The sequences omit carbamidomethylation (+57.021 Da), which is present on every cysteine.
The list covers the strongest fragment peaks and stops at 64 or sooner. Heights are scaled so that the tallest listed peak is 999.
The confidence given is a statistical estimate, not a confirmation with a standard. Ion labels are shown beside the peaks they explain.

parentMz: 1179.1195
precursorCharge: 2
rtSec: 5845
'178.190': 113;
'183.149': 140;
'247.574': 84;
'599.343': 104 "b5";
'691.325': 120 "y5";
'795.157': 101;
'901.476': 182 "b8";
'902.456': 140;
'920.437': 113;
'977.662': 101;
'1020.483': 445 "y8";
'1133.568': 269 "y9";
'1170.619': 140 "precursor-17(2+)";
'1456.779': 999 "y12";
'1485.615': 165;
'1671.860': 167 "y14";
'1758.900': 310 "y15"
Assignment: KIEEVSNTPLLLTVEVQECR
Probability: 0.90
Modifications: only the fixed ones; Chemical formula: C101H173N27O35S; Calculated monoisotopic mass: 2356.2308 Da; Protein: Testis-expressed protein 2 (TEX2, Q8IWB9); Protein's organism: Homo sapiens; Neutral mass: 2356.224 Da; Order not fixed by the main ion series: K1-V5, N7-T8, P9-L11, T13-E15, V16-R20

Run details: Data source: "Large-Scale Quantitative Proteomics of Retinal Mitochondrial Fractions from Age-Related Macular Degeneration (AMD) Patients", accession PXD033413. The sample analysed here came from Homo sapiens. The protein sample was treated with trypsin for digestion. These spectra were measured on Orbitrap Fusion Lumos.